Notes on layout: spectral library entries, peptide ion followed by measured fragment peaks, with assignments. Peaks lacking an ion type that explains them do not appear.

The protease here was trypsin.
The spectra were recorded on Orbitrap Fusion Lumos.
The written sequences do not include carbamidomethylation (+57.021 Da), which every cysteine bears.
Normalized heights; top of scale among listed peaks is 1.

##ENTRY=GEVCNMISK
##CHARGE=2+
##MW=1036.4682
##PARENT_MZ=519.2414
(102.0548 0.04) "immonium E"
(129.1021 0.06) "y_1-H2O"
(130.0863 0.04) "y_1-NH3"
(133.0428 0.08) "immonium C(cam)"
(147.1126 0.08) "y_1"
(159.0762 0.39) "a_2"
(183.1122 0.04) "internal IS-H2O"
(187.0710 0.46) "b_2"
(201.1231 0.03) "internal IS"
(216.1336 0.04) "y_2-H2O"
(218.0950 0.01) "internal NM-CO"
(232.1103 0.03) "internal VC-CO"
(234.1443 0.29) "y_2"
(246.0902 0.04) "internal NM"
(260.1060 0.07) "internal VC"
(275.0803 0.12) "internal CN"
(286.1393 0.06) "b_3"
(347.2279 0.14) "y_3"
(359.1732 0.04) "internal NMI"
(374.1481 0.09) "internal VCN"
(406.1204 0.26) "internal CNM"
(478.2685 0.09) "y_4"
(505.1887 0.10) "internal VCNM"
(543.1881 0.01) "b_5-NH3"
(575.2834 0.03) "y_5-NH3"
(592.3105 0.30) "y_5"
(674.2253 0.01) "b_6-NH3"
(691.2535 0.01) "b_6"
(734.3329 0.02) "y_6-H2O"
(735.3157 0.09) "y_6-NH3"
(752.3413 1.00) "y_6"
(833.3994 0.01) "y_7-H2O"
(834.3831 0.01) "y_7-NH3"
(851.4091 0.64) "y_7"
//
Confidence in the match: confident

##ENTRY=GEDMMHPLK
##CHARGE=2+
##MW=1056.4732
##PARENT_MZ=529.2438
(102.0549 0.08) "immonium E"
(104.0528 0.05) "immonium M"
(110.0712 0.33) "immonium H"
(129.1022 0.11) "y_1-H2O"
(130.0862 0.15) "y_1-NH3"
(147.1127 0.30) "y_1"
(159.0763 0.74) "a_2"
(183.1490 0.11) "internal PL-CO"
(187.0712 0.51) "b_2"
(211.1438 0.11) "internal PL"
(219.0796 0.08) "internal DM-CO"
(227.0659 0.03) "internal ED-H2O"
(235.1186 0.12) "internal HP"
(241.1113 0.04) "internal MH-CO"
(242.1866 0.02) "y_2-H2O"
(245.0763 0.04) "internal ED"
(247.0743 0.05) "internal DM"
(260.1965 0.13) "y_2"
(269.1057 0.07) "internal MH"
(284.0879 0.05) "b_3-H2O"
(302.0978 0.48) "b_3"
(339.2390 0.06) "y_3-H2O"
(348.2018 0.03) "internal HPL"
(357.2490 1.00) "y_3"
(378.1169 0.01) "internal DMM"
(400.1469 0.13) "internal MMH"
(405.1443 0.01) "a_4"
(433.1389 0.04) "b_4"
(476.2972 0.26) "y_4-H2O"
(494.3079 0.24) "y_4"
(515.1732 0.33) "internal DMMH"
(564.1783 0.02) "b_5"
(625.3478 0.34) "y_5"
(673.2416 0.12) "a_6"
(683.2225 0.03) "b_6-H2O"
(701.2365 0.14) "b_6"
(756.3892 0.36) "y_6"
(770.2981 0.01) "a_7"
(798.2870 0.03) "b_7"
(871.4152 0.95) "y_7"
(883.3770 0.04) "a_8"
(911.3749 0.05) "b_8"
(982.4456 0.13) "y_8-H2O"
(1000.4628 0.02) "y_8"
//
Confidence in the match: confident

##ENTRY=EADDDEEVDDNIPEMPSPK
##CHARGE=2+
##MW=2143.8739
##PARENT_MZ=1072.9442
(102.0545 0.02) "a_1"
(129.1019 0.03) "y_1-H2O"
(147.1126 0.02) "y_1"
(173.0917 0.03) "a_2"
(183.0762 0.04) "b_2-H2O"
(185.0918 0.01) "internal PS"
(187.0699 0.01) "internal AD"
(199.1070 0.01) "internal PE-CO"
(201.0853 0.01) "b_2"
(203.0653 0.02) "internal DD-CO"
(217.0811 0.01) "internal DE-CO"
(226.1551 0.04) "y_2-H2O"
(227.1028 0.08) "internal PE"
(231.0604 0.07) "internal DD"
(241.0818 0.03) "internal EE-H2O"
(244.1651 0.27) "y_2"
(245.0761 0.07) "internal DE"
(259.0923 0.05) "internal EE"
(298.1006 0.07) "b_3-H2O"
(302.0980 0.01) "internal ADD"
(313.1904 0.01) "y_3-H2O"
(331.1968 0.06) "y_3"
(345.1030 0.04) "internal DDN"
(346.0864 0.08) "internal DDD"
(356.1088 0.02) "internal DEE-H2O"
(358.1423 0.09) "internal PEM"
(360.1026 0.04) "internal DDE"
(374.1186 0.05) "internal DEE"
(410.2386 0.13) "y_4-H2O"
(413.1277 0.06) "b_4-H2O"
(417.1259 0.02) "internal ADDD"
(428.2499 0.42) "y_4"
(431.1406 0.03) "b_4"
(458.1857 0.05) "internal DDNI"
(475.1298 0.03) "internal DDDE"
(489.1454 0.04) "internal DDEE"
(528.1567 0.12) "b_5-H2O"
(542.2262 0.08) "internal PEMPS"
(546.1631 0.04) "b_5"
(559.2898 0.21) "y_5"
(657.1980 0.08) "b_6-H2O"
(675.2092 0.05) "b_6"
(688.3267 0.02) "y_6"
(767.3702 0.03) "y_7-H2O"
(785.3846 1.00) "y_7"
(786.2424 0.04) "b_7-H2O"
(804.2503 0.05) "b_7"
(885.3058 0.01) "b_8-H2O"
(898.4720 0.06) "y_8"
(903.3220 0.01) "b_8"
(904.3182 0.01) "b_8 isotope"
(1012.5088 0.05) "y_9"
(1127.5419 0.03) "y_10"
(1242.5757 0.09) "y_11"
(1341.6282 0.05) "y_12"
(1470.6976 0.02) "y_13"
//
Confidence in the match: confident

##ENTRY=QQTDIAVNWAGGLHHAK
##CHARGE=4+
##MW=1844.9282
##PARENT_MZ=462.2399
(101.0706 0.06) "a_1"
(110.0713 0.32) "immonium H"
(129.1023 0.23) "y_1-H2O"
(130.0860 0.19) "y_1-NH3"
(147.1127 0.34) "y_1"
(159.0915 0.49) "immonium W"
(200.1391 1.00) "y_2-H2O"
(201.1233 0.06) "y_2-NH3"
(218.1497 0.06) "y_2"
(228.1340 0.07) "internal GGL"
(239.1135 0.05) "b_2-H2O"
(240.0967 0.16) "b_2-NH3"
(337.1984 0.07) "y_3-H2O"
(355.2081 0.21) "y_3"
(395.7191 0.06) "y_8++"
(455.1827 0.34) "b_4-H2O"
(473.1982 0.08) "b_4"
(474.2578 0.08) "y_4-H2O"
(492.2662 0.09) "y_4"
(568.2694 0.16) "b_5-H2O"
(586.2858 0.12) "b_5"
(639.3094 0.08) "b_6-H2O"
(657.3171 0.05) "b_6"
(719.3959 0.46) "y_7"
(790.4301 0.34) "y_8"
//
Confidence in the match: confident